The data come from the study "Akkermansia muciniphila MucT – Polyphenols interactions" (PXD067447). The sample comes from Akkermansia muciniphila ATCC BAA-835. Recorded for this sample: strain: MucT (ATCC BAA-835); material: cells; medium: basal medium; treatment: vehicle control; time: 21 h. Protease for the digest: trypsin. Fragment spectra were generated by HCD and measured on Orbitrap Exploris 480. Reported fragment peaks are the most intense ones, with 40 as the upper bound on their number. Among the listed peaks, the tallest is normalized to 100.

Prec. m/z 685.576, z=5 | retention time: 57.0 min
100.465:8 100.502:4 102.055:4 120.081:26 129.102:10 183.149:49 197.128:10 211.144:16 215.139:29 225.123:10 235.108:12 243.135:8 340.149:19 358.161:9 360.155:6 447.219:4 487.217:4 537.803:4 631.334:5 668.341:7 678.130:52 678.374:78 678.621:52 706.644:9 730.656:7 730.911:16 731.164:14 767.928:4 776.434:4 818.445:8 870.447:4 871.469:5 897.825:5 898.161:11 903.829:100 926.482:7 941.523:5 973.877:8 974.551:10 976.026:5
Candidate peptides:
1. EIDFPIPGNDDAVRSIRLILDCIVKAINEGK [0.90]
Explained intensity: 40%
Cleavages seen: 10 of 30
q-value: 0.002
From protein: Small ribosomal subunit protein uS2 (rpsB, B2UPX6)
Position in protein: 195-225
Precursor neutral mass: 3422.844 Da
Residues the ladder does not order: E1-I2, G8-I16, R17-D21, C22-K25, A26-I27, N28-K31
Annotated peaks:
a1+	102.055
imm F	120.081
y1-H2O+	129.102
a2+	215.139
b2-H2O+	225.123
b2+	243.135
b3-H2O+	340.149
b3+	358.161
DFP internal	360.155
y4+	447.219
b4-H2O+	487.217
y10++	537.803
y6+	631.334
b16++	870.447
y24+++	871.469
y25+++	903.829
y26+++	941.523
y27+++	973.877